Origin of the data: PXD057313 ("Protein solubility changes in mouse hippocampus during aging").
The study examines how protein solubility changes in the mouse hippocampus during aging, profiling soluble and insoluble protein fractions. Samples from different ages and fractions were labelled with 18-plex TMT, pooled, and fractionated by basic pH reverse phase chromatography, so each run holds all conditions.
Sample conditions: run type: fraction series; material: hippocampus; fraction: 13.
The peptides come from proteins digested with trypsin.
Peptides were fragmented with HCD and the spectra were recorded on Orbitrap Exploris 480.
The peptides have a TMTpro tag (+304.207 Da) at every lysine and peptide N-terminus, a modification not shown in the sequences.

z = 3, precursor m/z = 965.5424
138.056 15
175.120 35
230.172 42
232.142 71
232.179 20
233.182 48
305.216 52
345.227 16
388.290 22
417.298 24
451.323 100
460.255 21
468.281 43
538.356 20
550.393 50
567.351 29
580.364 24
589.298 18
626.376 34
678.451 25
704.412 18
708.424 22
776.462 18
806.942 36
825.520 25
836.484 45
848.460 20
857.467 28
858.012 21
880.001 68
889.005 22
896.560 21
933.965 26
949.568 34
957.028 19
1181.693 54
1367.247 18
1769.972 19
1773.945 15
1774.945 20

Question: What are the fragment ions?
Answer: whole tag at 305.22, y1 at 451.32, b1 at 468.28, y2 at 550.39, b2 at 567.35, b5^2 at 626.38, y3 at 678.45, b3 at 704.41, b8^2 at 806.94, y4 at 825.52, b9-H2O^2 at 848.46, b9^2 at 857.47, y5 at 896.56, y8 at 1181.69

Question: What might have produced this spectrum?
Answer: YVHKDETMTPSTAFQVK
Certainty: 99%

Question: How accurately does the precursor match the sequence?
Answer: The m/z should be 965.5349 in theory, so the error is +7.7 ppm.

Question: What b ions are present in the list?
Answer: b1, b2, b3, b5, b8 and b9.